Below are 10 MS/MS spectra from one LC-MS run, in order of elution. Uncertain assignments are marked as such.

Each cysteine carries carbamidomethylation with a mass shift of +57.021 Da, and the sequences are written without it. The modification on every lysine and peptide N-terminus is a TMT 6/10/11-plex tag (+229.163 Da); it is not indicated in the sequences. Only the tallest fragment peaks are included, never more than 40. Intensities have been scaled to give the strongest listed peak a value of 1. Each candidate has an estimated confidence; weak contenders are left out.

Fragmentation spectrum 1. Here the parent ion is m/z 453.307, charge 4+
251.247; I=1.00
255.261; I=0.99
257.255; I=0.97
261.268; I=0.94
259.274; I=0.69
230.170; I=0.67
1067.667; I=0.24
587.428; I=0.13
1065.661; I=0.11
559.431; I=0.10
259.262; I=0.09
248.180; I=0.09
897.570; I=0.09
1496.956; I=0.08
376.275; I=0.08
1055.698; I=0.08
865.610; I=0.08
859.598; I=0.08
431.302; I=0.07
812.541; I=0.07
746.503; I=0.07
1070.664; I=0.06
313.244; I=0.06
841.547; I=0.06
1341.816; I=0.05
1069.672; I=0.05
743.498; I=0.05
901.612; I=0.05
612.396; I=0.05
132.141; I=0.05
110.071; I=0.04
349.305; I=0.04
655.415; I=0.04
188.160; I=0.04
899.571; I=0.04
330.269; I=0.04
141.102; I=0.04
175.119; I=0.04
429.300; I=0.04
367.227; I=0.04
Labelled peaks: y1 +K at 376.28, y6 at 1055.70, y8++ +PA at 612.40, b1 +K at 587.43, b4 +PAG at 812.54, a1 at 559.43, whole tag at 230.17
Matches: {"KPAGPPAKK": "strong, 90%"}
Elemental formula: C73[13C]16H152N16[15N]4O18
Matched intensity: 16%
Stretches of unproven order: P2-A3, P5-K8

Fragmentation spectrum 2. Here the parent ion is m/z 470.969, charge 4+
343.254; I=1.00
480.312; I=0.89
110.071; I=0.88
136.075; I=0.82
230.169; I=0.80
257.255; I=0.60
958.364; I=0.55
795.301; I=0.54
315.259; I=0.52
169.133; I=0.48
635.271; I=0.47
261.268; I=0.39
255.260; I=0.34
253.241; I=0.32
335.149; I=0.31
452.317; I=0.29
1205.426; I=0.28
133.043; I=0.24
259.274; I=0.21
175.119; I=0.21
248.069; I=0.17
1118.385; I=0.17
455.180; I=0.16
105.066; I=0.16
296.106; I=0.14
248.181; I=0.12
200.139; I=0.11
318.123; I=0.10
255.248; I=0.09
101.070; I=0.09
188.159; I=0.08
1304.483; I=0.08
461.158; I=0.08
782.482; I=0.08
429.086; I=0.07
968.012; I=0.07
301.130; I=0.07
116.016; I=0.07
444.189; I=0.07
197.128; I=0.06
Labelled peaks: y1 +R at 175.12, y2 +C at 335.15, y4 +YH at 635.27, y5 +C at 795.30, y6 +Y at 958.36, y7 +C at 1118.39, y8 +S at 1205.43, y9 +V at 1304.48, b1 +L at 343.25, b2 +H at 480.31, y2-NH3 at 318.12, y3-NH3 at 455.18, a1 at 315.26, a2 at 452.32, int PV-CO at 169.13, int PV at 197.13, int SC at 248.07, int YH at 301.13, int PVSC at 444.19, int CYH at 461.16, immonium H at 110.07, immonium C(cam) at 133.04, immonium Y at 136.08, whole tag at 230.17
Matches: {"LHPVSCYCYHCR": "very strong, 99%"}
Elemental formula: C78[13C]4H122N23[15N]O21S3
Matched intensity: 76%
Stretches of unproven order: Y9-H10

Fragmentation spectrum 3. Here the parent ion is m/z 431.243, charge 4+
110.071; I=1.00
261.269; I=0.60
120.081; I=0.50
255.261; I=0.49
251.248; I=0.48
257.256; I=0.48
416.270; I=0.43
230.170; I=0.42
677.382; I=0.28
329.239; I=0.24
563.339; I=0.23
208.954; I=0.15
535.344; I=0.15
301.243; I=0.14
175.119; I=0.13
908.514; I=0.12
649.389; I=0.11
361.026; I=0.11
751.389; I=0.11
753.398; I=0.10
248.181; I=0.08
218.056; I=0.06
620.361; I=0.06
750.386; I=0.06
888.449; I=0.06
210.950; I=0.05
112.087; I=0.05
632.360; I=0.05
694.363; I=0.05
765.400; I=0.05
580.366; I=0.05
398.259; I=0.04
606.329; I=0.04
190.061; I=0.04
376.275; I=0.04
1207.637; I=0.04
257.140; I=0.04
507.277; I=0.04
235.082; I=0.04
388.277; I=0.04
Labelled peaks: y1 +R at 175.12, y5 at 908.51, b1 +V at 329.24, b2 +S at 416.27, b3 +F at 563.34, b4 +N at 677.38, b2-H2O at 398.26, a1 at 301.24, a2 at 388.28, a3 at 535.34, a4 at 649.39, int FDK at 620.36, immonium H at 110.07, immonium R-NH3 at 112.09, immonium F at 120.08, whole tag at 230.17
Matches: {"VSFNHFDKNR": "very strong, 99%"}
Elemental formula: C72[13C]8H122N20[15N]2O20
Matched intensity: 54%
Stretches of unproven order: F6-N9

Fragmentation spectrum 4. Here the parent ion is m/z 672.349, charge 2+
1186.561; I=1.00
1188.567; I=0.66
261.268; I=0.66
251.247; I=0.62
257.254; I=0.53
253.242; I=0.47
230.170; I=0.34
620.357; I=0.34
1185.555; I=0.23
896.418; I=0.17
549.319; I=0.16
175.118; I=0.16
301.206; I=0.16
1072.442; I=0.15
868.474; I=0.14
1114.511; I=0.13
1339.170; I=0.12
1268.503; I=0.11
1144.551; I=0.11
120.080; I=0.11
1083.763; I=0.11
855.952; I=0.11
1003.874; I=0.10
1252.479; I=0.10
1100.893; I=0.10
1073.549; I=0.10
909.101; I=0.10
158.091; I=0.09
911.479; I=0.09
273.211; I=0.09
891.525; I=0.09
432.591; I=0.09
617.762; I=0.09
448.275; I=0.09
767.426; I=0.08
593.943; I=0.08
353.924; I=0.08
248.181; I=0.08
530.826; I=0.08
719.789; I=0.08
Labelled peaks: y1 +R at 175.12, y9 at 896.42, b1 +A at 301.21, b2 +F at 448.28, b3 +T at 549.32, b4 +A at 620.36, b5 +F at 767.43, b7 +SG at 911.48, y1-NH3 at 158.09, a1 at 273.21, immonium F at 120.08, whole tag at 230.17
Matches: {"AFTAFSGSGNR": "very strong, 99%"}
Elemental formula: C56[13C]4H91N16[15N]O18
Matched intensity: 23%
Stretches of unproven order: S6-G7, S8-N10

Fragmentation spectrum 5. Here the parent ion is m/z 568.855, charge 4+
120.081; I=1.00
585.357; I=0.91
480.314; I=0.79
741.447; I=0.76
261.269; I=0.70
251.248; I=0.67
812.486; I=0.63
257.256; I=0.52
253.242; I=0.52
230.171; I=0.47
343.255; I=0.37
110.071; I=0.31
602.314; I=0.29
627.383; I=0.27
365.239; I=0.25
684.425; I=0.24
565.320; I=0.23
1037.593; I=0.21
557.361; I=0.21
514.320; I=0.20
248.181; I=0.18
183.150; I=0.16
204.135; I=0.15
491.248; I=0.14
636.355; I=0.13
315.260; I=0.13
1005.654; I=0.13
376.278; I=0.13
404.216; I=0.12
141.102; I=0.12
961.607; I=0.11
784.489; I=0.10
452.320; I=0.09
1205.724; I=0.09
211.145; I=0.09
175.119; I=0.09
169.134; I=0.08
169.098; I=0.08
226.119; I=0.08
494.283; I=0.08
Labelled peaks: y1 +K at 376.28, y5 at 1005.65, b4 at 514.32, b5 +A at 585.36, b6 +V at 684.43, b7 +G at 741.45, b8 +A at 812.49, b11-H2O at 1037.59, a5 at 557.36, a8 at 784.49, whole tag at 230.17
Matches: {"GLGGAVGAVGSVIASNKK": "strong, 90%"}
Elemental formula: C92[13C]12H181N24[15N]3O28
Matched intensity: 34%
Stretches of unproven order: G1-G4, V9-I13, A14-K17

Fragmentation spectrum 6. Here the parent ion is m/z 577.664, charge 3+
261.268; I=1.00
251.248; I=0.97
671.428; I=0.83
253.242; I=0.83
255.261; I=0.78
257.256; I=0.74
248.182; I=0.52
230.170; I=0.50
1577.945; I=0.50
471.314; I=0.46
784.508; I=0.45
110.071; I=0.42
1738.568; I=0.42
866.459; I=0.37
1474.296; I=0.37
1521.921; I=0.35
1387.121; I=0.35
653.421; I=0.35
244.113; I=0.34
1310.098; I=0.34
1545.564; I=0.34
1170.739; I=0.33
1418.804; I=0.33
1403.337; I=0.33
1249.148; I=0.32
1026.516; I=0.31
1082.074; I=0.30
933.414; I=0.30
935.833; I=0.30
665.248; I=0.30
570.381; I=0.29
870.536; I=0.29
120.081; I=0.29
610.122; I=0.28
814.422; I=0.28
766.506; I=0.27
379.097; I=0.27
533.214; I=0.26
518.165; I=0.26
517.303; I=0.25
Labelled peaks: b2 +QI at 471.31, b3 +V at 570.38, b4 +T at 671.43, b5 +L at 784.51, y5-NH3 at 533.21, b4-H2O at 653.42, b5-H2O at 766.51, whole tag at 230.17
Matches: {"QIVTLVQGLGTGCR": "strong, 90%"}
Elemental formula: C71[13C]4H132N21[15N]O22S
Matched intensity: 20%
Stretches of unproven order: Q1-I2, V6-R14

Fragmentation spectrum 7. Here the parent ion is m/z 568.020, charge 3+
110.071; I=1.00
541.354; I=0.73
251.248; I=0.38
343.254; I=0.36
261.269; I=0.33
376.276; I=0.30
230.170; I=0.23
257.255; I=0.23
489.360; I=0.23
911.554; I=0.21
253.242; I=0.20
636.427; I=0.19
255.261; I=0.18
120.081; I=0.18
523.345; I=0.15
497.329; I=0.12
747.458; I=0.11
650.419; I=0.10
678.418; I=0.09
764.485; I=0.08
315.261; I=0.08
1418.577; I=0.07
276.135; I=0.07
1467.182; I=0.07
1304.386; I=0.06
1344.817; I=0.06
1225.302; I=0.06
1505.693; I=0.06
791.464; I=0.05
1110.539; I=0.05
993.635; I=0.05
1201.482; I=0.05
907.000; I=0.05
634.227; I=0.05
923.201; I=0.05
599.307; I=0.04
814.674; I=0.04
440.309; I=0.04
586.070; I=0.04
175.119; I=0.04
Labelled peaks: y1 +K at 376.28, y2 +I at 489.36, y3 +F at 636.43, y4 +Q at 764.49, y5 +F at 911.55, b1 +I at 343.25, b2 +P at 440.31, b3 +T at 541.35, b4 +H at 678.42, y4-NH3 at 747.46, b3-H2O at 523.35, a1 at 315.26, a4 at 650.42, int FQ at 276.14, immonium H at 110.07, immonium F at 120.08, whole tag at 230.17
Matches: {"IPTHLFQFIK": "strong, 90%", "LPTHLFQFIK": "very weak, 5%"}
I/L variants: identical fragment masses.
Elemental formula: C78[13C]8H134N16[15N]2O17
Matched intensity: 64%
Stretches of unproven order: none

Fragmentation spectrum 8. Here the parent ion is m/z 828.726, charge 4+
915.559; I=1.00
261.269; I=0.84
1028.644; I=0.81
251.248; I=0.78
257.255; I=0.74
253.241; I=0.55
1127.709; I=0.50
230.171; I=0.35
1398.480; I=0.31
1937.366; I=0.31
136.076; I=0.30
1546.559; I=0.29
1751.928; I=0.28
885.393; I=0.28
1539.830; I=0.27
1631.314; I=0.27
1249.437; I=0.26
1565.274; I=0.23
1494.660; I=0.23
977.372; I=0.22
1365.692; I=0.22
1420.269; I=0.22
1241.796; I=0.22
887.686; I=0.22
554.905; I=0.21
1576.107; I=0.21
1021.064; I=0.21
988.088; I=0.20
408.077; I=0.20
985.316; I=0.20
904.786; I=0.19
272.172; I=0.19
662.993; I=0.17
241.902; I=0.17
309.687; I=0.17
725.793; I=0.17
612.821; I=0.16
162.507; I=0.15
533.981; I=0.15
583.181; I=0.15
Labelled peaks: y2 +PR at 272.17, y7 at 915.56, y8 +I at 1028.64, y9 +V at 1127.71, immonium Y at 136.08, whole tag at 230.17
Matches: {"IVKFEDESSLNYTSLVIATGGKPR": "weak, 60%"}

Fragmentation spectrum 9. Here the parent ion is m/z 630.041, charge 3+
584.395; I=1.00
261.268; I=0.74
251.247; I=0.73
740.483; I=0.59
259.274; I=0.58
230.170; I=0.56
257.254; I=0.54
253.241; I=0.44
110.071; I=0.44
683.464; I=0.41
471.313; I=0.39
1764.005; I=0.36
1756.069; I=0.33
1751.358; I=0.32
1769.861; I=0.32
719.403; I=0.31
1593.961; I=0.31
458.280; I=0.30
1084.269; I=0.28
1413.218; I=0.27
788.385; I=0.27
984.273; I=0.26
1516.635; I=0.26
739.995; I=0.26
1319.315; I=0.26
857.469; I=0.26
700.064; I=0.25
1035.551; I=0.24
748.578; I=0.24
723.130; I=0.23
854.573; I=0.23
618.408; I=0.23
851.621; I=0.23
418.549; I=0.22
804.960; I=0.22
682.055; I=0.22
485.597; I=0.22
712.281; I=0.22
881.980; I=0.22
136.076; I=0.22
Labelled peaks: y7 at 719.40, y10 +TNT at 1035.55, b3 +GAL at 471.31, b4 +I at 584.40, b5 +V at 683.46, b6 +G at 740.48, whole tag at 230.17
Matches: {"GALIVGITNTVGSTISR": "strong, 90%"}
Elemental formula: C79[13C]4H147N22[15N]O26
Matched intensity: 25%
Stretches of unproven order: G1-L3, T8-T10, V11-R17

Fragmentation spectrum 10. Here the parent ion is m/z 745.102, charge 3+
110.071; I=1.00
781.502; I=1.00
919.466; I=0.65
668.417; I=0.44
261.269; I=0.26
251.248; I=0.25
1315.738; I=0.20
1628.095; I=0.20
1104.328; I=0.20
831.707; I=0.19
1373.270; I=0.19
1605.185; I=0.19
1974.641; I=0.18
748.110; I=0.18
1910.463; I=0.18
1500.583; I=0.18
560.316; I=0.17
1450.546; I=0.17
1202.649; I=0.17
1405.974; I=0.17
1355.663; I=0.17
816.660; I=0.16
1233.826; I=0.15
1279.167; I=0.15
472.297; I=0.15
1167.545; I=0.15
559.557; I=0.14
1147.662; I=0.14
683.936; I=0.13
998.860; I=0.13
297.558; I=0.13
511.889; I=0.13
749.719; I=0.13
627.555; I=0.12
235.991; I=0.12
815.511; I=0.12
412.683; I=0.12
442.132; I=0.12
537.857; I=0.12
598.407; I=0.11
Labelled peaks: y5 at 560.32, y8 +PFD at 919.47, y11 +LGI at 1202.65, y12 +L at 1315.74, b2 +IE at 472.30, b4 +PV at 668.42, b5 +L at 781.50, immonium H at 110.07
Matches: {"IEPVLHLLGIPFDTNVAR": "strong, 90%"}
Elemental formula: C101[13C]4H170N25[15N]O27
Matched intensity: 43%
Stretches of unproven order: I1-E2, P3-V4, L8-I10, P11-D13, T14-R18

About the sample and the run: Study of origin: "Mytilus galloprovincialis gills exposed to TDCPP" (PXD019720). Material from Mytilus galloprovincialis was analysed. Sample details: run type: fraction series; material: gills; mixed conditions: control, solvent control (acetone) and TDCPP 10 µg/L at 7 and 28 days; extract: high pH reversed-phase peptide fraction; fraction: fraction 8. The protein sample was treated with trypsin for digestion. Instrument for these spectra: LTQ Orbitrap Elite.